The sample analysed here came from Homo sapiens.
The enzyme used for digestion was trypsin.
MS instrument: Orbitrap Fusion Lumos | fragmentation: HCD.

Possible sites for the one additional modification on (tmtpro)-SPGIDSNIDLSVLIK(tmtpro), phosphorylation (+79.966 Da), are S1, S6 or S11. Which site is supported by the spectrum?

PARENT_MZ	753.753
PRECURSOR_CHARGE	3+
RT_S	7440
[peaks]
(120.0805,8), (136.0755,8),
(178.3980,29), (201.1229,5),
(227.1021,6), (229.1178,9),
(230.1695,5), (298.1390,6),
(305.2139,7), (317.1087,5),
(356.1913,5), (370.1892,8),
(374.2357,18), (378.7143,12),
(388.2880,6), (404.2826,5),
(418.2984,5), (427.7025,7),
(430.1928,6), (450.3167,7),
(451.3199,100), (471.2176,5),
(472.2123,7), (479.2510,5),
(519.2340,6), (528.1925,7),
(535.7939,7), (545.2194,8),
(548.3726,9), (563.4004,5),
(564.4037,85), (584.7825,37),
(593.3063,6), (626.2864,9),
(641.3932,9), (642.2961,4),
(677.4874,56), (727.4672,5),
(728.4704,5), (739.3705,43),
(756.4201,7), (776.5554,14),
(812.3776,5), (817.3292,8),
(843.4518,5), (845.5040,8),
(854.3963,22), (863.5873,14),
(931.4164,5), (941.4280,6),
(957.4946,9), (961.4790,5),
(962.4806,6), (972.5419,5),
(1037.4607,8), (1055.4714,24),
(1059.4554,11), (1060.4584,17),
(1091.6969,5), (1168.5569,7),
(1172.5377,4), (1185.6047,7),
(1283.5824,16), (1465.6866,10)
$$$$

The evidence from b3 at 626.2864, b4 at 739.3705 and b5 at 854.3963 fits S1 and not S6. S1 fits b4 at 739.3705, b5 at 854.3963 and b7 at 1055.4714; the alternative, S11, fails to. Modification site S1, peptide (tmtpro)-S(ph)PGIDSNIDLSVLIK(tmtpro).

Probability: 99%
Identified fragments:
  451.3199 y1
  564.4037 y2
  677.4874 y3
  739.3705 b4
  1055.4714 b7
  854.3963 b5
  1283.5824 b9
  863.5873 y5
  776.5554 y4
  1465.6866 b11-H2O
  641.3932 b4-H3PO4
  229.1178 internal-ID
  957.4946 b7-H3PO4
  626.2864 b3
  1037.4607 b7-H2O
  1168.5569 b8
  756.4201 b5-H3PO4
  305.2139 intact tag
  472.2123 b1
  1185.6047 b9-H3PO4
  430.1928 internal-IDSN
  941.4280 b6
  201.1229 internal-LS
  843.4518 b6-H3PO4
  1091.6969 y7
  317.1087 internal-DSN